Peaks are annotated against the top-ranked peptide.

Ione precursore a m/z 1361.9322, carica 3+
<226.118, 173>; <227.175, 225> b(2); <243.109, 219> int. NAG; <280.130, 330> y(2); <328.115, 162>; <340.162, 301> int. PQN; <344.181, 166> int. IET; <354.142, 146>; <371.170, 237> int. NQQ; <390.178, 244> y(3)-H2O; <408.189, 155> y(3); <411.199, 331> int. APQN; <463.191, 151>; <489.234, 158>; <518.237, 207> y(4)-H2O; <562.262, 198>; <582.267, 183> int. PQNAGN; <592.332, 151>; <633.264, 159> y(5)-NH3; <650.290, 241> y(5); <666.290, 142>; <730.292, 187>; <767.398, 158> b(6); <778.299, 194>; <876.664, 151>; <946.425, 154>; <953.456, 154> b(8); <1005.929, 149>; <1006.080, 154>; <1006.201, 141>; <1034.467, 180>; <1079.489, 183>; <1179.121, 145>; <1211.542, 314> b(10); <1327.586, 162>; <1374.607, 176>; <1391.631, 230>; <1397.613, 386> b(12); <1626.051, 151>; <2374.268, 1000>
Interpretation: IIETYFGEEEDAVDETMAPQNAGNTFGFGSNVNQQFN (60%)
Neutral mass: 4082.775 Da

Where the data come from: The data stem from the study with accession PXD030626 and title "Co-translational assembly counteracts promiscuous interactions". Species of origin: Saccharomyces cerevisiae. The sample: material: affinity pull-down eluate. Proteolysis was carried out with trypsin. Instrument for these spectra: Orbitrap Fusion Lumos. These are deconvoluted peaks, so an ion of higher charge, the precursor included, can appear at its 1+ m/z.